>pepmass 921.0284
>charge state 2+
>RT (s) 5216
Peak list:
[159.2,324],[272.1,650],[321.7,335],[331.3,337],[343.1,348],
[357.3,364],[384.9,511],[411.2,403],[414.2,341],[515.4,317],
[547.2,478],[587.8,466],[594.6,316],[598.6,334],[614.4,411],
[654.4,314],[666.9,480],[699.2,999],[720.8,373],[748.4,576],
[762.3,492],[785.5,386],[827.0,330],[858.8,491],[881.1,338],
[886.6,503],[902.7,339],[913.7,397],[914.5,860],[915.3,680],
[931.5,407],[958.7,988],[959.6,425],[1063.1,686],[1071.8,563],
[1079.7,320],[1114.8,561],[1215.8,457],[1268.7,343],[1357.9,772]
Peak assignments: 331.3 is y3, 515.4 is y5, 958.7 is y10, 1114.8 is y12, 1215.8 is y13, 1357.9 is y15, 785.5 is y17^2, 272.1 is b3, 959.6 is y10 M+1
Call: GDVIVAATGVTTGALLAGVR [good]
Modifications: none; Precursor mass error: +0.2 ppm; Share of listed intensity explained: 26%; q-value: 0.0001; Residues whose order the peaks leave open: G1-V3, I4-V5, G9-V10, T11-L15, L16-A17, G18-R20

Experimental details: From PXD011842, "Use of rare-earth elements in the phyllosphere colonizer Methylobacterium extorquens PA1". In terms of species, the sample is from Methylorubrum extorquens PA1. Sample conditions: strain: PA1; material: bacterial cells; setting: in planta (Arabidopsis thaliana phyllosphere). Enzyme: trypsin. The instrument in this experiment was Orbitrap Fusion; ions were fragmented by HCD. MS2 resolution: low (0.5 m/z tolerance).